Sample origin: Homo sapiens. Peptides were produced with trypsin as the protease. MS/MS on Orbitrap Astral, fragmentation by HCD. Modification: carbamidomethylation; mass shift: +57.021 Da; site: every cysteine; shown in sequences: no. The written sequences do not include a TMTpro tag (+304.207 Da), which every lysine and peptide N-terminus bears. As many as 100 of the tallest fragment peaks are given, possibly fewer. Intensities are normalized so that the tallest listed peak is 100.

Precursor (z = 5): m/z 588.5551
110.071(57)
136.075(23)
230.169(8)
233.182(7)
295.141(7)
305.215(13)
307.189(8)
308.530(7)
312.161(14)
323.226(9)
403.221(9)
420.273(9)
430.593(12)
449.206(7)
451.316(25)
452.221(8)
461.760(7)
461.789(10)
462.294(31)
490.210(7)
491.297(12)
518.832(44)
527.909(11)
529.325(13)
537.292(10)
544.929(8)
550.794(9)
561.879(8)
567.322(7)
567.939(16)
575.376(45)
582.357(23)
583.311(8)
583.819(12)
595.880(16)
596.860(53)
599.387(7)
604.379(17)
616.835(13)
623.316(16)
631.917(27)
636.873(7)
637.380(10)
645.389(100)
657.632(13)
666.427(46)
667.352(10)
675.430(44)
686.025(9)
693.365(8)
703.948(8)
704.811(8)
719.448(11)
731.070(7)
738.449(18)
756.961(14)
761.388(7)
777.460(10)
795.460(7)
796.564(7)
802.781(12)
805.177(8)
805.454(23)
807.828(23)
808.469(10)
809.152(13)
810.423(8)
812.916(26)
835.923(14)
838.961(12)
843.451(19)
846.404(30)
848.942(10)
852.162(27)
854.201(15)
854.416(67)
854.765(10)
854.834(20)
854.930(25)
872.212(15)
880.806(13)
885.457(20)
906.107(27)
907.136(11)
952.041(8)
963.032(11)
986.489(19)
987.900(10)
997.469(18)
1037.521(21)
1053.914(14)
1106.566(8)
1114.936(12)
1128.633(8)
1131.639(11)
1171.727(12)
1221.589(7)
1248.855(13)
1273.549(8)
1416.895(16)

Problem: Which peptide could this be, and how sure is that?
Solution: KADLILSYHPPIFRPMK 99%

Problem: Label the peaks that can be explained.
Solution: 110.071 immonium H, 136.075 immonium Y, 305.215 whole tag, 430.593 y8^3+, 451.316 y1, 462.294 b3^2+, 518.832 b4^2+, 575.376 b5^2+, 582.357 y2, 596.860 y7^2+, 631.917 b6^2+, 636.873 y8-17^2+, 637.380 y8-17^2+ 13C, 645.389 y8^2+, 666.427 b7-18^2+, 675.430 b7^2+, 756.961 b8^2+, 795.460 y10^2+, 838.961 y11^2+, 952.041 y13^2+

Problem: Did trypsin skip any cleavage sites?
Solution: 1 in total, after K1.

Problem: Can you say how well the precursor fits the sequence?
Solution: The error is -1.9 ppm, given a calculated m/z of 588.5562.

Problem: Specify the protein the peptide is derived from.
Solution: NIF3-like protein 1 (NIF3L1, Q9GZT8), residues 85 to 101.

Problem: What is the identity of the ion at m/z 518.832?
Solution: The signal at m/z 518.832 is annotated b4^2+: the first 4 residues (KADL), charge 2+.